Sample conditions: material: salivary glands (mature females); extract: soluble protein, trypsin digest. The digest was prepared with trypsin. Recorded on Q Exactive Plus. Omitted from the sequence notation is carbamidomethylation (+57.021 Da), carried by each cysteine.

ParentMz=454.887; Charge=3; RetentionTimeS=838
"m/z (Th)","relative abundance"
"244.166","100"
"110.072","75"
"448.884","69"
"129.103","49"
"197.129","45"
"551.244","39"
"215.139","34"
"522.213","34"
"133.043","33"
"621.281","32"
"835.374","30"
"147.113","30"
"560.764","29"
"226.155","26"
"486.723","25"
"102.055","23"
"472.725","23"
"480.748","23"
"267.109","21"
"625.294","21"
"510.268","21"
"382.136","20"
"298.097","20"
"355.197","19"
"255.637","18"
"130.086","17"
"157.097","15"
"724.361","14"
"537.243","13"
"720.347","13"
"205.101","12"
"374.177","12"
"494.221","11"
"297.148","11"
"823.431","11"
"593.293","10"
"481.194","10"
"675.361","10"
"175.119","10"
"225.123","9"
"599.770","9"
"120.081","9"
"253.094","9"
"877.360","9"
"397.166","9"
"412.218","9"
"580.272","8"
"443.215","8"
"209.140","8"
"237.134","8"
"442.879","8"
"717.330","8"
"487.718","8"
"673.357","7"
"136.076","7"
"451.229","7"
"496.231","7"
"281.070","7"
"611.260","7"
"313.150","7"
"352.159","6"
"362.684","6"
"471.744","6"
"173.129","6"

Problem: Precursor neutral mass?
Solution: It comes to 1361.639 Da, via (m/z − 1.00728) × 3.

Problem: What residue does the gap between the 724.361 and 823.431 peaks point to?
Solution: The gap comes to 99.070. The residue that fits is valine (V), residue mass 99.068.

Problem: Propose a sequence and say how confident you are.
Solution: ELCHVVDHEPK
Probability correct: 0.99
Next best: nothing close

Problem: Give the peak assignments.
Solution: y1 = 147.113 | y2 = 244.166 | y4 = 510.268 | y4^2+ = 255.637 | y5 = 625.294 | y5^2+ = 313.150 | y6 = 724.361 | y6^2+ = 362.684 | y7 = 823.431 | y7^2+ = 412.218 | y8^2+ = 480.748 | y9^2+ = 560.764 | y9^3+ = 374.177 | y1-H2O = 129.103 | y1-NH3 = 130.086 | y2-H2O = 226.155 | y3-H2O = 355.197 | y8-H2O^2+ = 471.744 | b2-H2O = 225.123 | b4-H2O = 522.213 | b5-H2O = 621.281 | b6-H2O = 720.347 | b7-H2O = 835.374 | b8-H2O^2+ = 486.723 | b9-H2O^2+ = 551.244 | b10-H2O^2+ = 599.770 | a1 = 102.055 | a2 = 215.139 | prec-H2O^3+ = 448.884 | internal HV-CO = 209.140 | internal HV = 237.134 | internal DH = 253.094 | internal HE = 267.109 | internal CH = 298.097 | internal VDH = 352.159 | internal DHE = 382.136 | internal CHV = 397.166 | internal HVVD = 451.229 | internal CHVV = 496.231 | immonium H = 110.072 | immonium C(cam) = 133.043